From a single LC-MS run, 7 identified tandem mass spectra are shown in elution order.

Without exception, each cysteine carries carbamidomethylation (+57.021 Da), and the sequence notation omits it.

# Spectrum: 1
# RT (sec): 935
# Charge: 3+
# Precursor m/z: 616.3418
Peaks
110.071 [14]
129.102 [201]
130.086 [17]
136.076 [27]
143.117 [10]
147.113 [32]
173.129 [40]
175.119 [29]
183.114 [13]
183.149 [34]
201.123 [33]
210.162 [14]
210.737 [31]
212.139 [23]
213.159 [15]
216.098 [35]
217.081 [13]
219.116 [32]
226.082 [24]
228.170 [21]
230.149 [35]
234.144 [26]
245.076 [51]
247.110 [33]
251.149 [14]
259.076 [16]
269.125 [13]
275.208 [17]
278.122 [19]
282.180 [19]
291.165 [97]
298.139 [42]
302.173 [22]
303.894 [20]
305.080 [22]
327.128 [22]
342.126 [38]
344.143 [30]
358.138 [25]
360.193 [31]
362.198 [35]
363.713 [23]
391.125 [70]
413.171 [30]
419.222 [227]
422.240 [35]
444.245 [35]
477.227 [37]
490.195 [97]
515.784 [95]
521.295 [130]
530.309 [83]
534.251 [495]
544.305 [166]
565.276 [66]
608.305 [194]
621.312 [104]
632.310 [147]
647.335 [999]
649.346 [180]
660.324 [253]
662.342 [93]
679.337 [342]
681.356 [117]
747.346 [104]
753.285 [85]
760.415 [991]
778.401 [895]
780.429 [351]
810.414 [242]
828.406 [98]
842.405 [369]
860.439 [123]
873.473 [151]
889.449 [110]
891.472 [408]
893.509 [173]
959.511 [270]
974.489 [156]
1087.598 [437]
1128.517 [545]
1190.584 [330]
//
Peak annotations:
  147.113 y1
  234.144 y2
  291.165 y3
  362.198 y4
  419.222 y5
  534.251 y6
  647.335 y7
  760.415 y8
  1190.584 y12
  228.170 b2
  444.245 b8++
  1087.598 b10
  544.305 b10++
  129.102 y1-H2O
  130.086 y1-NH3
  210.162 b2-H2O
  216.098 internal AGS
  302.173 internal TVT
Putative peptide: KVTVTKDDSIILDGAGSK - high, 99%

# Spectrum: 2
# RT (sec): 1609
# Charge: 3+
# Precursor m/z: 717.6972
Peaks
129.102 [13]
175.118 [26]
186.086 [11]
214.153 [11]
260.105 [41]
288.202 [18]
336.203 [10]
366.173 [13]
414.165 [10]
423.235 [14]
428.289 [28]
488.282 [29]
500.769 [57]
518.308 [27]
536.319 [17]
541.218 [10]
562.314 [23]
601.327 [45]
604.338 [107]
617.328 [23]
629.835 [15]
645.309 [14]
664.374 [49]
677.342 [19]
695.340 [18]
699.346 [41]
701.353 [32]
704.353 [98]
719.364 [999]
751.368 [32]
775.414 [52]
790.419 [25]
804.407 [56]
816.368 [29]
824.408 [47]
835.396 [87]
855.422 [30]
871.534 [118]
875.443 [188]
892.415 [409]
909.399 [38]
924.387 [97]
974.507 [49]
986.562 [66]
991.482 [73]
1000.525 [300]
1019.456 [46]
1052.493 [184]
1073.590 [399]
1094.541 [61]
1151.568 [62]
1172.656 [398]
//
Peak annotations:
  775.414 y7
  1000.525 y9
  500.769 y9++
  336.203 b3
  423.235 b4
  536.319 b5
  664.374 b6
  1052.493 b10
  1151.568 b11
  129.102 y1-H2O
  518.308 b5-H2O
  790.419 b8-H2O
Putative peptide: HVVSIQGSEDVPQDEASLLK - fairly high, 90%

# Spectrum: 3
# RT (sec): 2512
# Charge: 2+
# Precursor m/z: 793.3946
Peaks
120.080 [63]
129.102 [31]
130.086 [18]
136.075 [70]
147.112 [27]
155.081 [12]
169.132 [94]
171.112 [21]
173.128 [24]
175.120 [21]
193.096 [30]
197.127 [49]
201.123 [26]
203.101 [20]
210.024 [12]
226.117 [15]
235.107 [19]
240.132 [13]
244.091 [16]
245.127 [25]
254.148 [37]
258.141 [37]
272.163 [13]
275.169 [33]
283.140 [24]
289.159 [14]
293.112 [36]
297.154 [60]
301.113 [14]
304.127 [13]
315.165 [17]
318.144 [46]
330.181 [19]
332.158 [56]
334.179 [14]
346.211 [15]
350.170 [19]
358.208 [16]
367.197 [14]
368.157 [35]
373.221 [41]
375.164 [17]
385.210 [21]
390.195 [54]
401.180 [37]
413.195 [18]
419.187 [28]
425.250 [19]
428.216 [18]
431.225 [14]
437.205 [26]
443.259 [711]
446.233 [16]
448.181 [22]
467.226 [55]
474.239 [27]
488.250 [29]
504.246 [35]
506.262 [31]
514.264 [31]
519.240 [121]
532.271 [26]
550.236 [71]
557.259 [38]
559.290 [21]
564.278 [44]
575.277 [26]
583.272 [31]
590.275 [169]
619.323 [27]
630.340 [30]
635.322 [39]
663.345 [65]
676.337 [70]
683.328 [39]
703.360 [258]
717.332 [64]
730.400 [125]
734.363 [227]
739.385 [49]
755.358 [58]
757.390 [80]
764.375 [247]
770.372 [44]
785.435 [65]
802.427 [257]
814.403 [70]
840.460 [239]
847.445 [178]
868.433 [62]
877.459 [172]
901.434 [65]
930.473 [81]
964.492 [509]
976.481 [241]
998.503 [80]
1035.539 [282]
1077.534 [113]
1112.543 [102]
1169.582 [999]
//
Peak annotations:
  147.112 y1
  390.195 y3
  519.240 y4
  590.275 y5
  703.360 y6
  802.427 y7
  1169.582 y10
  318.144 b3
  474.239 b5
  129.102 y1-H2O
  130.086 y1-NH3
  258.141 y2-H2O
  193.096 a2
  254.148 internal PVG
  368.157 internal GFY
  467.226 internal VGFY
  564.278 internal PVGFY
  663.345 internal PVGFYV
  120.080 F immonium
  136.075 Y immonium
Putative peptide: GYPVGFYVLAENEK - high, 99%

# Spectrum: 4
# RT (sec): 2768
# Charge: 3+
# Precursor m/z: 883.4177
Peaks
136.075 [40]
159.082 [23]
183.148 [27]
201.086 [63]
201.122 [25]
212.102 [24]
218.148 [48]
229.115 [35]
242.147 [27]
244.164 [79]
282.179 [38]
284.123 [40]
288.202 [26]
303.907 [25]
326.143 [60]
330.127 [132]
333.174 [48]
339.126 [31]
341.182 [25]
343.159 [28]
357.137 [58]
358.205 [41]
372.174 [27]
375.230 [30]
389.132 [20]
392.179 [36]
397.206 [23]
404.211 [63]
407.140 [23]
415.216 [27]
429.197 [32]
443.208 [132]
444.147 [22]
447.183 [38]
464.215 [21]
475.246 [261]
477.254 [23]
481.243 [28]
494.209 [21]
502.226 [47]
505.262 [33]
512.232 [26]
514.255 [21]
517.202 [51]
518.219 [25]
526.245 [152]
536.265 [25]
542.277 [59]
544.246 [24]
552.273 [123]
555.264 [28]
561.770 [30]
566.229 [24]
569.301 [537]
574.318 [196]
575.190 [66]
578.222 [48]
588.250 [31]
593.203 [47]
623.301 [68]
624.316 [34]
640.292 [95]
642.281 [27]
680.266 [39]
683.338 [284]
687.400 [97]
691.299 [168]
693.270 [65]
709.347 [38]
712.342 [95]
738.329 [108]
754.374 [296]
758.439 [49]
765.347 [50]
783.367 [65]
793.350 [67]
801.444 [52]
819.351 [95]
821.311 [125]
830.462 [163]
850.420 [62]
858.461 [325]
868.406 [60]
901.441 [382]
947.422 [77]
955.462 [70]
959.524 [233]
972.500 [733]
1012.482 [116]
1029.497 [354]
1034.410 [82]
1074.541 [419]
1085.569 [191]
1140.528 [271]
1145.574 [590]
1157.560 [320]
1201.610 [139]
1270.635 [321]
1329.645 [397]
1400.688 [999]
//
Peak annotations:
  244.164 y2
  358.205 y3
  569.301 y5
  683.338 y6
  754.374 y7
  901.441 y8
  1029.497 y9
  1157.560 y10
  1270.635 y11
  201.086 b2
  330.127 b3
  443.208 b4
  542.277 b5
  341.182 y3-NH3
  552.273 y5-NH3
  1012.482 y9-NH3
  1140.528 y10-NH3
  783.367 b8-H2O
  415.216 a4
  284.123 internal PDA
  326.143 internal NPN
  372.174 internal EEL
  447.183 internal PDAY
  578.222 internal PDAYM
  136.075 Y immonium
Putative peptide: AEELVASTPDAYMLQQFANPNNPK - high, 99%

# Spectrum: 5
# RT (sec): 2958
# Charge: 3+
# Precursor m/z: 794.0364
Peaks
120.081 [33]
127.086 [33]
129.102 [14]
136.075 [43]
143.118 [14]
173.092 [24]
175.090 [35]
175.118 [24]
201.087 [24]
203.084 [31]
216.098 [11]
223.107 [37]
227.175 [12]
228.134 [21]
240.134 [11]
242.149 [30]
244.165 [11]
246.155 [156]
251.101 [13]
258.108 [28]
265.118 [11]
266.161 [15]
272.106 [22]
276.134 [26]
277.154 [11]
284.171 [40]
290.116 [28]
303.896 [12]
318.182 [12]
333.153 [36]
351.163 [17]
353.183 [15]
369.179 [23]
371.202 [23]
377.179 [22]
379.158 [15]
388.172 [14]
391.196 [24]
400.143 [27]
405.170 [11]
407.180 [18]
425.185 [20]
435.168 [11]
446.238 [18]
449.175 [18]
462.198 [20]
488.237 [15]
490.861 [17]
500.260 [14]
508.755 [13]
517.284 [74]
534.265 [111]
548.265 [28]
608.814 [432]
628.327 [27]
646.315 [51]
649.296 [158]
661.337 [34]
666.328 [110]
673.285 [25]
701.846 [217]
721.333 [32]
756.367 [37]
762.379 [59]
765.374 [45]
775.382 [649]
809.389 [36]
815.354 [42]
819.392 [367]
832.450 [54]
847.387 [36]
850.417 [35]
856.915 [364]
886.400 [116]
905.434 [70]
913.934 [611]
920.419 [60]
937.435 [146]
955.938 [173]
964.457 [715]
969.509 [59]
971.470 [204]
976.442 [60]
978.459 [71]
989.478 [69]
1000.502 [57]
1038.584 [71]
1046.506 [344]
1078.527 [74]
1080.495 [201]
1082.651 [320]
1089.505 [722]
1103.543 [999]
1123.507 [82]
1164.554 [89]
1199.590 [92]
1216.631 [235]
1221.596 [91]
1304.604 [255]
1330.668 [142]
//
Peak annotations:
  175.118 y1
  246.155 y2
  517.284 y4
  508.755 y9++
  1216.631 y11
  608.814 y11++
  666.328 y12++
  701.846 y13++
  775.382 y14++
  856.915 y15++
  913.934 y16++
  964.457 y17++
  1089.505 y19++
  203.084 b2
  290.116 b3
  500.260 y4-NH3
  815.354 y7-NH3
  886.400 y8-NH3
  1199.590 y11-NH3
  955.938 y17-NH3++
  1080.495 y19-H2O++
  272.106 b3-H2O
  435.168 b4-H2O
  175.090 a2
  216.098 internal TN
  223.107 internal SY-CO
  227.175 internal LI
  251.101 internal SY
  265.118 internal YT
  379.158 internal YTN
  120.081 F immonium
  136.075 Y immonium
Putative peptide: AMSYTNYFADSLIAEADRDAR - high, 99%
Likely interfering peptide: AEGFQLQYLNIGGGLGIDYSHK/3 at m/z 794.07, with b2 201.087, b3 258.108, y2 284.171, y3 371.202, y4 534.265, b6 646.315, y5 649.296, y6 762.379, y7 819.392, b8 937.435, y11 1103.543, y13 1330.668

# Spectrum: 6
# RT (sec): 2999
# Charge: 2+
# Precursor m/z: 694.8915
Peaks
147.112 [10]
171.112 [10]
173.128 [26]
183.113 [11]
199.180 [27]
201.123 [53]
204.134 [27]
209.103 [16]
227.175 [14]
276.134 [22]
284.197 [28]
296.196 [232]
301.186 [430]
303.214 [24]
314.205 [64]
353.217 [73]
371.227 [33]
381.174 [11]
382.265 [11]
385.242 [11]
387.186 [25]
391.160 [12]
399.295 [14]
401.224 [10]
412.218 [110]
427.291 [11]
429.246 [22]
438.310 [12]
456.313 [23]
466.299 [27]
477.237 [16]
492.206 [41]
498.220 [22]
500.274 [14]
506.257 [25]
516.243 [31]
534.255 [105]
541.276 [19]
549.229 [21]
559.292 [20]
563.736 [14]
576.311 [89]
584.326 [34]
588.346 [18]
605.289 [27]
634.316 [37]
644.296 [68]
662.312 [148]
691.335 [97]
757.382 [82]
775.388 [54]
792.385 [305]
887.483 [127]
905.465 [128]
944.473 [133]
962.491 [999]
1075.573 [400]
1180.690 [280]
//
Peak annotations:
  147.112 y1
  204.134 y2
  301.186 y3
  429.246 y4
  576.311 y5
  691.335 y6
  792.385 y7
  905.465 y8
  962.491 y9
  1075.573 y10
  201.123 b2
  314.205 b3
  427.291 b4
  412.218 y4-NH3
  944.473 y9-H2O
  183.113 b2-H2O
  296.196 b3-H2O
  466.299 b5-H2O
  173.128 a2
  399.295 a4
  171.112 internal LG
  199.180 internal IL-CO
  227.175 internal IL
  276.134 internal FQ
  284.197 internal ILG
  371.227 internal SILG
  385.242 internal LGLT
  387.186 internal GLTD
  391.160 internal DFQ
  477.237 internal LTDF
  492.206 internal TDFQ
Putative peptide: LSILGLTDFQPGK - high, 99%

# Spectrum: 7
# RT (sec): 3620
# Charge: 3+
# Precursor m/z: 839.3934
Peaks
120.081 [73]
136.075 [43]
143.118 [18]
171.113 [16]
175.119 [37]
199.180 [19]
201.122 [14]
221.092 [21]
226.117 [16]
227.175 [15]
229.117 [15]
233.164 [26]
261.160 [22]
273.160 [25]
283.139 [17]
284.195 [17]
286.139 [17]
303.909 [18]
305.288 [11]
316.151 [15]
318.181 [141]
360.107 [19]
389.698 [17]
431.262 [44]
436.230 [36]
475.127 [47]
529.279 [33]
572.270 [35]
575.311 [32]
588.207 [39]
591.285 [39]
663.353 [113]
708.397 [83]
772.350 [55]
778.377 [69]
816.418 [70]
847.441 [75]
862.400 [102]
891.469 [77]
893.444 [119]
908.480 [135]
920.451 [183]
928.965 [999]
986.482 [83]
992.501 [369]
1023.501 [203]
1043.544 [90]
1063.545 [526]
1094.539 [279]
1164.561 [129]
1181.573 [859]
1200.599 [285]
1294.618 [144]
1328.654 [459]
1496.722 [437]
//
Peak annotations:
  175.119 y1
  708.397 y5
  908.480 y7
  1023.501 y8
  1094.539 y9
  1181.573 y10
  591.285 y10++
  1496.722 y13
  221.092 b2
  891.469 y7-NH3
  1164.561 y10-NH3
  286.139 internal GID
  316.151 internal LDS
  475.127 internal DDED
  136.075 Y immonium
Putative peptide: YGIDDEDVLDSLSADAEEYLKR - fairly high, 90%

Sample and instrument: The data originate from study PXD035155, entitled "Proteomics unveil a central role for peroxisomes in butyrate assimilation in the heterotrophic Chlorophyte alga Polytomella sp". Taxon: Polytomella sp. SAG 198.80. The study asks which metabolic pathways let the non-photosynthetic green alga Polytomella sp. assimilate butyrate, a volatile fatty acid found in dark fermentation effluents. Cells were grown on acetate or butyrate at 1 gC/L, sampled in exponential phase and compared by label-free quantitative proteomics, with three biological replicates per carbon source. The sample: strain: SAG 198.80; material: cells; medium: HAP medium with acetate (1 gC/L); time: exponential growth phase. The digesting enzyme was trypsin. The peptides were measured on Q Exactive HF.